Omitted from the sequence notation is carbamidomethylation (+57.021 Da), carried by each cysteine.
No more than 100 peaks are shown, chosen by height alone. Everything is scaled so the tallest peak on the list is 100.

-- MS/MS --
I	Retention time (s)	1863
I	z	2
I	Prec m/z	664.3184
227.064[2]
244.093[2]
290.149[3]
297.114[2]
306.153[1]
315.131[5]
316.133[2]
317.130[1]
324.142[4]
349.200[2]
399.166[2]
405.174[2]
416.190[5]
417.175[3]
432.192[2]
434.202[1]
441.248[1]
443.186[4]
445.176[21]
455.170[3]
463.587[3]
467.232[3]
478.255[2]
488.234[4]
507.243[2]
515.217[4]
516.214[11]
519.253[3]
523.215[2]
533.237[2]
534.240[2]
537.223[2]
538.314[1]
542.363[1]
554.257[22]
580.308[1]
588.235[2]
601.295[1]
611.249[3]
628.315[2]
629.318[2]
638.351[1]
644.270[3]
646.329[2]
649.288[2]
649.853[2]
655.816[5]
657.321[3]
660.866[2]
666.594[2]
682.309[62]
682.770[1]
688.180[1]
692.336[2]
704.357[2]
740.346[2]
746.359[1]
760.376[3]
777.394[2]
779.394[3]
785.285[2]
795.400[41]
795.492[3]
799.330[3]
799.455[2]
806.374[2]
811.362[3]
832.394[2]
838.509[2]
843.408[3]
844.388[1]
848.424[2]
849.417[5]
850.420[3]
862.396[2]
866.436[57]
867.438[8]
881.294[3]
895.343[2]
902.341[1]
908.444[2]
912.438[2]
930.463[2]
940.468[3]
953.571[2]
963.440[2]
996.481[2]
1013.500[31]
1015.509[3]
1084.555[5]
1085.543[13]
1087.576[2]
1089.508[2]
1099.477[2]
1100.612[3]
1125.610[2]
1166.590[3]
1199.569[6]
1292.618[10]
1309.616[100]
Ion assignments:
467.232: y3
554.257: y4
682.309: y5
795.400: y6
866.436: y7
1013.500: y8
1084.555: y9
1199.569: y10
244.093: b2
315.131: b3
533.237: b5
646.329: b6
537.223: y4-NH3
777.394: y6-H2O
848.424: y7-H2O
849.417: y7-NH3
996.481: y8-NH3
227.064: b2-NH3
297.114: b3-H2O
445.176: b4-NH3
515.217: b5-H2O
516.214: b5-NH3
628.315: b6-H2O
843.408: b8-H2O
844.388: b8-NH3
655.816: prec-NH3++
290.149: internal AFA
405.174: internal DAFA
316.133: b3 isotope
534.240: b5 isotope
629.318: b6-H2O isotope
850.420: y7-NH3 isotope
867.438: y7 isotope
Peptide: QDAFAIQSYER
Match probability: 99%
Other contenders: none
Mods: none | Elemental formula: C58H86N16O20 | Precursor error: +1.4 ppm | Explained intensity: 55% | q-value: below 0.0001 | Protein match: acetyl-CoA C-acetyltransferase (SAMN05444388_102140, A0A1M5IL64) | Location: 175-185 | Organism: Flavobacterium johnsoniae | Residues the ladder does not order: Y9-R11

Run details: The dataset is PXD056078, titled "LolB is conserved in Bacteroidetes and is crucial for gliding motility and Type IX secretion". The biological source of the sample is Flavobacterium johnsoniae. The peptides result from digestion with trypsin. Instrument: timsTOF Pro.